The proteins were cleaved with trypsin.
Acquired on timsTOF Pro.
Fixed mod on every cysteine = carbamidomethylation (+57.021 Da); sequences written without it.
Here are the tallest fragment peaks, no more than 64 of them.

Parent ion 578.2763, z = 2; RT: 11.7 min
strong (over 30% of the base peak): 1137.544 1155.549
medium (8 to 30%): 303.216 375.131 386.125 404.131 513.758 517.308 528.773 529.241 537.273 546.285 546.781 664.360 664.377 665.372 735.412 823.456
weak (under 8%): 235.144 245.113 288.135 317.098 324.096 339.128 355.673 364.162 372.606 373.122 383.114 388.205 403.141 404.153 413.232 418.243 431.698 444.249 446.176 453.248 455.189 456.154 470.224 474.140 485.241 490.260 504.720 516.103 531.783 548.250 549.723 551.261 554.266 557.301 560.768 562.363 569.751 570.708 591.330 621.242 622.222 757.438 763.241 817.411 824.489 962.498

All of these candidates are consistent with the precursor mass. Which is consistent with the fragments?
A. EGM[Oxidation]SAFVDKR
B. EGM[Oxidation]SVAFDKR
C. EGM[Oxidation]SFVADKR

A (EGM[Oxidation]SAFVDKR).

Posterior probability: 99%
Fragment assignments: 303.216 -> y2; 418.243 -> y3; 453.248 -> y8-CH4SO^2+; 485.241 -> y8^2+; 513.758 -> y9^2+; 517.308 -> y4; 621.242 -> b6-H2O; 664.377 -> y5; 735.412 -> y6; 1155.549 -> precursor